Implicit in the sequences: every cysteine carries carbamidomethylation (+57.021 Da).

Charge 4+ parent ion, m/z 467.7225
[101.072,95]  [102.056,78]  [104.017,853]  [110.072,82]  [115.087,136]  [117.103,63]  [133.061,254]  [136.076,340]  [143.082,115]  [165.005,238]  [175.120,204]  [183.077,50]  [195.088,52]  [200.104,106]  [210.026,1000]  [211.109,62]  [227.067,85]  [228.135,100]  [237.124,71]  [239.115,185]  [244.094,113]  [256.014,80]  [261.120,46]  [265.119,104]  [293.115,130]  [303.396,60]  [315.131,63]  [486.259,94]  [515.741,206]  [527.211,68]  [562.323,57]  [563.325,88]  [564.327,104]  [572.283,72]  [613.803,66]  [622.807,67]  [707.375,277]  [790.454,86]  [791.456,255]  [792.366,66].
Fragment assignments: 101.072 Imm-Q; 102.056 Imm-E; 110.072 Imm-H; 133.061 y1; 136.076 Imm-Y; 239.115 b2; 244.094 y2-NH3; 261.120 y2; 315.131 y3-NH3; 486.259 b4-H2O; 515.741 b9++; 527.211 internal PAQDD; 572.283 b10++; 613.803 b11-H2O++; 622.807 b11++
Candidate peptides:
- THKHPAQDDLTYEAQN [90%]
Precursor mass error: +6.0 ppm
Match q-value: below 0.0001
Organism: Drosophila melanogaster
Observed mass: 1866.861 Da

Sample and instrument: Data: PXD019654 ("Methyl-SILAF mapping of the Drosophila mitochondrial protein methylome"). Sample species: Drosophila melanogaster. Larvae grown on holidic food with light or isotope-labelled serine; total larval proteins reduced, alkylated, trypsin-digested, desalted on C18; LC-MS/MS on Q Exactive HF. Digestion of the proteins employed trypsin. Fragmentation was carried out by HCD.